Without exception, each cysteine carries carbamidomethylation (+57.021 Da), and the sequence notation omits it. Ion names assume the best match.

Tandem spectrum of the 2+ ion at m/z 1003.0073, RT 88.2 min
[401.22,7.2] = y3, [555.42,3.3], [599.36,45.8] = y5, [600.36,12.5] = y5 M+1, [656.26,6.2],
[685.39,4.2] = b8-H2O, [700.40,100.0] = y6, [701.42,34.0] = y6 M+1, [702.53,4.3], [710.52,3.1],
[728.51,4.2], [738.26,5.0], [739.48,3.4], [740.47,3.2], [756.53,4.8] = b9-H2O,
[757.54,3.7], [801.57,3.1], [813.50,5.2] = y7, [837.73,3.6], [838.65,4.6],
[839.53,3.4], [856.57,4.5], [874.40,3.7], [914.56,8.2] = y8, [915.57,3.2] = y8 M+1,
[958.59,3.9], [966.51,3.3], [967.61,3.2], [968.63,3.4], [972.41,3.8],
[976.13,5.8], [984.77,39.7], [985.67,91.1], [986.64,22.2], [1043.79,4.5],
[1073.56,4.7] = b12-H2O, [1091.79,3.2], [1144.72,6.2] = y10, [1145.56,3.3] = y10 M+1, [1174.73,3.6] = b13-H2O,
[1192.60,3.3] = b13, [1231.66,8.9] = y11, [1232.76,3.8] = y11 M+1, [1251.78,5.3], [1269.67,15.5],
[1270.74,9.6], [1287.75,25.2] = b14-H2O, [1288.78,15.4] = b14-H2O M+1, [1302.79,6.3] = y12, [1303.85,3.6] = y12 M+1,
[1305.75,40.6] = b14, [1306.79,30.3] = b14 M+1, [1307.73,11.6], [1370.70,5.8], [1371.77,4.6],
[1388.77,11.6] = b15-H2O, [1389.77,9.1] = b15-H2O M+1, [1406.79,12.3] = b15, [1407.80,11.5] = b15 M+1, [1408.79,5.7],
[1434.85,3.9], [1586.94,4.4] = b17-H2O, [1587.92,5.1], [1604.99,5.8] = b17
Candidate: TTSLAASAASTETLTPTPER (99%)
Modified residues: none; Formula: C83H141N23O34; Calculated monoisotopic mass: 2004.0011 Da; Intensity explained: 58%; Protein: Proline-serine-threonine phosphatase-interacting protein 1 (PSTPIP1, O43586); Location: 321-340; Organism: Homo sapiens

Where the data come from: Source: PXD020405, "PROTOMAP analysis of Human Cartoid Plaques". Sample organism: Homo sapiens. The study compares the proteome of ruptured (ulcerated) regions of human carotid atherosclerotic plaques with stable plaque tissue from the same specimens, using the PROTOMAP approach. Conditions of this sample: material: carotid atherosclerotic plaque tissue; clinical group: carotid atherosclerosis; method: SDS-PAGE in-gel tryptic digest, label-free LC-MS/MS; fraction: gel band 11. Digested with trypsin. Ions fragmented via CID. Fragment tolerance: 0.5 m/z.